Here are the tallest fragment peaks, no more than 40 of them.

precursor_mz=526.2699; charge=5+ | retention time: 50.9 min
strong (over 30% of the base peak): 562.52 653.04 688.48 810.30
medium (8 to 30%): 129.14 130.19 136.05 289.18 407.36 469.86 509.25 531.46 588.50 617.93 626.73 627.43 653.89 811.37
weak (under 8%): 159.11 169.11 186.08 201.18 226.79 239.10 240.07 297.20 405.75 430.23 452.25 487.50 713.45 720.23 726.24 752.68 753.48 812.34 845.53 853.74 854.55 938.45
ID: GRGLSLSRFSWGAEGQKPGFGYGGR [0.99]
Mods: none
Monoisotopic mass: 2626.3153 Da
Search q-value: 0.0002
Order not shown by the fragments: G1-S10, W11-G12, G15-Q16, G19-F20, G23-R25
Identified fragments: y(3) +GGR at 289.18, y(4) +Y at 452.25, y(4) 2+ at 226.79, y(5) +G at 509.25, y(7) +GF at 713.45, y(8) +P at 810.30, y(9) +K at 938.45, y(9) 2+ at 469.86, y(11) 2+ +GQ at 562.52, y(12) 2+ +E at 626.73, b(10) 2+ at 531.46, b(12) 2+ +WG at 653.04, b(13) 2+ +A at 688.48, b(16) 2+ +EGQ at 845.53, y(12)-H2O 2+ at 617.93, a(2) at 186.08, imm Y at 136.05, imm W at 159.11, y(8) isotope at 811.37

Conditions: The origin of the sample is Mus musculus. Sample conditions: strain: Swiss; material: brain synaptic membrane fraction; time: postnatal day 15; extract: immunoprecipitation, on-bead tryptic digest. The digest was prepared with trypsin. Recorded with HCD fragmentation (instrument: Orbitrap Fusion Lumos). Low-resolution MS/MS; allow 0.5 m/z on fragment masses.